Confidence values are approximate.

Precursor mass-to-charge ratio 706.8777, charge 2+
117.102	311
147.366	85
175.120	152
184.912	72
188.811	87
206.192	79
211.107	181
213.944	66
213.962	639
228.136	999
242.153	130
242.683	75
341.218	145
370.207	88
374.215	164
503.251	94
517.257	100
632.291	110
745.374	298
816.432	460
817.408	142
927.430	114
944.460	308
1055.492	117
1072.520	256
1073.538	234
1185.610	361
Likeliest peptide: VQIQQAIEEAQR (confident, 99%)
Monoisotopic mass: 1411.7419 Da | Error: -0.8 ppm | Backbone bonds with an ion: 9 of 11 | Precursor neutral mass: 1411.741 Da | Order taken from the database: V1-Q2, A10-Q11
Marked peaks:
228.14	b2
816.43	y7
1185.61	y10
944.46	y8
745.37	y6
1072.52	y9
211.11	b2-NH3
374.22	y3
175.12	y1
341.22	b3
1055.49	y9-NH3
927.43	y8-NH3
632.29	y5
503.25	y4
370.21	int QIQ

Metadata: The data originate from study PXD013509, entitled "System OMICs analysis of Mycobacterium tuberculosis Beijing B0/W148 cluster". Sample from Mycobacterium tuberculosis. Proteins were digested with trypsin. Acquisition was done on Q Exactive.